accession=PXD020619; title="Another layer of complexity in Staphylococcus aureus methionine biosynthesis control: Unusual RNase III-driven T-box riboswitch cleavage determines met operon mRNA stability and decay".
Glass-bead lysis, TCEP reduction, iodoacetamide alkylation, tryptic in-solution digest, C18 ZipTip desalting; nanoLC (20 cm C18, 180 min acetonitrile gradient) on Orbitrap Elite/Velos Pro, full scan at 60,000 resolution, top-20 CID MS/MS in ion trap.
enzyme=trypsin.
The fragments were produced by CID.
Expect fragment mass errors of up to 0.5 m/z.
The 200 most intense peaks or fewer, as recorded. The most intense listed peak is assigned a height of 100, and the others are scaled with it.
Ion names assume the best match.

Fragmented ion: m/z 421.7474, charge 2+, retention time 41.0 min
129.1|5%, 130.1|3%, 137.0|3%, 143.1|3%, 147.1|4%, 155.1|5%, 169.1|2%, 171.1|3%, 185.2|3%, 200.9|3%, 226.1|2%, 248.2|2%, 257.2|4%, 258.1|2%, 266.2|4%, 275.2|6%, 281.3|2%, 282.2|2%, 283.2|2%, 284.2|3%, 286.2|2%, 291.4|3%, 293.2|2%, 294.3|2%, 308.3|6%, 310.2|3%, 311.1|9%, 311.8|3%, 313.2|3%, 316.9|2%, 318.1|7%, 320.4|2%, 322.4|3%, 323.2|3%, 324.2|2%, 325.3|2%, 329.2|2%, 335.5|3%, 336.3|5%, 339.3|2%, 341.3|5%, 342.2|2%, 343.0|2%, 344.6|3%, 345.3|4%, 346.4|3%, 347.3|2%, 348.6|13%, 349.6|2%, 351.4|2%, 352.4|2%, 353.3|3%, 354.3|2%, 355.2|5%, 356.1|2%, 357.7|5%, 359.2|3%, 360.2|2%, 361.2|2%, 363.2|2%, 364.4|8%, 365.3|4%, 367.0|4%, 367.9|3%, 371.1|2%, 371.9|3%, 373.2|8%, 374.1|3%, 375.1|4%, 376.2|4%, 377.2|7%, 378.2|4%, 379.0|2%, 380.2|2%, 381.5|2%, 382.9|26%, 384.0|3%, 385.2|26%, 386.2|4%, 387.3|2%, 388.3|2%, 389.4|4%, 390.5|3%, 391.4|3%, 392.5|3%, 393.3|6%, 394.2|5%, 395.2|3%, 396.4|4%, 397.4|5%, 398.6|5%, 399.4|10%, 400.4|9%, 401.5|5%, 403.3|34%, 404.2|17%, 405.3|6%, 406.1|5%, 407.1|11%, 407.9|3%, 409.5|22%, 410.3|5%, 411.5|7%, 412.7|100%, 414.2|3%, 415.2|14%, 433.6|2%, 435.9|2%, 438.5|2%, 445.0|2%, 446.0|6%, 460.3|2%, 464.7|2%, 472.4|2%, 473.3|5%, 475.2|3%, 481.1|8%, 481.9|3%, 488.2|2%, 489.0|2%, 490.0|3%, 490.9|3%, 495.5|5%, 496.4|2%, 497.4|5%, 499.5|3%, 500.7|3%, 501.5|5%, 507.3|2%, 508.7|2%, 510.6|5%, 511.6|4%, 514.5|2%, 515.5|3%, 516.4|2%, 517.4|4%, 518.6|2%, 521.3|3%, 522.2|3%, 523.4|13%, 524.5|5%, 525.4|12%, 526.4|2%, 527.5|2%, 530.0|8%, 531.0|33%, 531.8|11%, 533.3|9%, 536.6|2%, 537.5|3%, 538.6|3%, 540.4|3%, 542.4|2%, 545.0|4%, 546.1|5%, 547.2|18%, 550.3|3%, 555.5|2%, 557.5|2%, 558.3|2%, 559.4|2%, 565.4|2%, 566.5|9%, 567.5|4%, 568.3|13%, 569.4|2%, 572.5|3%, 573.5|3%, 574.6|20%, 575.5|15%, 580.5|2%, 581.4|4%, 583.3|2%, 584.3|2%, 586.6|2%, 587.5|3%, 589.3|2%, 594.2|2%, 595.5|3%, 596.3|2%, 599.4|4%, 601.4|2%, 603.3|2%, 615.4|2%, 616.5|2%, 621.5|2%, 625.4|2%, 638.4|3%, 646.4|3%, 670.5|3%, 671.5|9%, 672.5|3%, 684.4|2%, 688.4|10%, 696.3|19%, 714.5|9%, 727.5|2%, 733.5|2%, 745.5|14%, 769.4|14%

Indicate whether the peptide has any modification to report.
No, there is none to report.

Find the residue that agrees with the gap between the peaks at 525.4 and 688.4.
The gap comes to 163.0. The residue that fits is tyrosine (Y), residue mass 163.1.

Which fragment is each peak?
y2 275.2
y6^2 373.2
precursor-H2O^2 412.7
y4 525.4
y4 M+1 526.4
b5 568.3
b5 M+1 569.4
y5-NH3 671.5
y5-NH3 M+1 672.5
y5 688.4
b6 696.3
y6 745.5

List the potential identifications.
PGYIHKK, 0.99

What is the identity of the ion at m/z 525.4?
Identity of m/z 525.4: y4 - the last 4 residues (IHKK), charge 1+.

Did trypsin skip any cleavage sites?
1 in total, after K6.

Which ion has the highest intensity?
The peak at m/z 412.7 comes from precursor-H2O^2, that is, the whole peptide after loss of water.

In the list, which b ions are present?
b5 and b6.